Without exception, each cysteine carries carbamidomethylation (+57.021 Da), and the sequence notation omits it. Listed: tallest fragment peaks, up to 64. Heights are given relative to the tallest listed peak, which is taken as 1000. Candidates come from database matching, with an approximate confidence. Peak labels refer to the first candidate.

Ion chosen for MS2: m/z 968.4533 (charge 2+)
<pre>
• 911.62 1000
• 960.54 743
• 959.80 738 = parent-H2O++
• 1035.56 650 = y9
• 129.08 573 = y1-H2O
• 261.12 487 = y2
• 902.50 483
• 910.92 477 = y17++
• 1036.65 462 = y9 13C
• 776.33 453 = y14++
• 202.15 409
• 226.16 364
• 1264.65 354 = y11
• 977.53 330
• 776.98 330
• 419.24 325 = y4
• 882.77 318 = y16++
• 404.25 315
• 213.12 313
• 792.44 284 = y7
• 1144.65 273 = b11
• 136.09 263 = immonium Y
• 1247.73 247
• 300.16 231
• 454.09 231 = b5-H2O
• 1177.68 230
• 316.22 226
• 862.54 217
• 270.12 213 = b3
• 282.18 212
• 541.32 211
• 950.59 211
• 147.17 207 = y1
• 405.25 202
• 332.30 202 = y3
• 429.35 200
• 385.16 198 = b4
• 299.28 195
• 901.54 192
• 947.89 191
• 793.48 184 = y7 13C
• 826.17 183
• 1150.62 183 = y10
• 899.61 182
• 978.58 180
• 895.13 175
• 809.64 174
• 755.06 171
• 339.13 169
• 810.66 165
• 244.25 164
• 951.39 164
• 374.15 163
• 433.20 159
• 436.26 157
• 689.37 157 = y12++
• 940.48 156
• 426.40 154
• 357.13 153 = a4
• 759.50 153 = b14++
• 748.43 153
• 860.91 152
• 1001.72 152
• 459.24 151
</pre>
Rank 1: DGPDSSINDSRPLYSANK
ID confidence: very high, 99%
Theoretical neutral mass: 1934.8970 Da
Backbone bonds with an ion: 13 of 17
Protein: Membrane protein insertase YidC (yidC, P57131)
Residues: 110-127

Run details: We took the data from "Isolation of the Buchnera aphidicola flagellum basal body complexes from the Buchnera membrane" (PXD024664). Biological source: Buchnera aphidicola str. APS (Acyrthosiphon pisum). Sample conditions: strain: APS (symbiont of Acyrthosiphon pisum); material: Buchnera cells isolated from pea aphids; host: Acyrthosiphon pisum line LSR1, 4th instar. Digestion enzyme: trypsin. The measurements were made on Orbitrap Fusion. Expect fragment mass errors of up to 0.5 m/z.